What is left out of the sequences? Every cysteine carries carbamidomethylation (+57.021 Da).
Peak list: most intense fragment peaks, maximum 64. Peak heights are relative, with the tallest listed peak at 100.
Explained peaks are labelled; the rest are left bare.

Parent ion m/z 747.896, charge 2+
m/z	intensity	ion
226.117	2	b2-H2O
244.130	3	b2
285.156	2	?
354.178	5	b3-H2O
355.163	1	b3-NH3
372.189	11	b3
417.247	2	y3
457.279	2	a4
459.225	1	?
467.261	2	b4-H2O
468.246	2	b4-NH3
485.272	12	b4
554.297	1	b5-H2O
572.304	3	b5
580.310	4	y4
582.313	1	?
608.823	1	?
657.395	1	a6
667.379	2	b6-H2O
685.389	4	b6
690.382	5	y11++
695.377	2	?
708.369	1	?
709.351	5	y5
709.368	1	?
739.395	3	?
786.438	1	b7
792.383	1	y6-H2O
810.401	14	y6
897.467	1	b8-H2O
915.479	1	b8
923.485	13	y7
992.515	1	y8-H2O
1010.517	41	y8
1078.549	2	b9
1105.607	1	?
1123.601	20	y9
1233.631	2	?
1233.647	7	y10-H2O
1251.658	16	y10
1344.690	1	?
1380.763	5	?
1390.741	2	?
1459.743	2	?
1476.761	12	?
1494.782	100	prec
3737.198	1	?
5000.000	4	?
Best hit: DKQISLTEYIER
Reliability: firm
Formula: C65H107N17O23
Share of listed intensity explained: 87%
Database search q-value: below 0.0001
Observed mass: 1493.777 Da

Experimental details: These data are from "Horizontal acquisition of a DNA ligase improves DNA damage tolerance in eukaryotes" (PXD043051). Derived from Adineta vaga. Sample conditions: material: whole animal soluble protein extract. Digested with trypsin. Recorded on timsTOF Pro.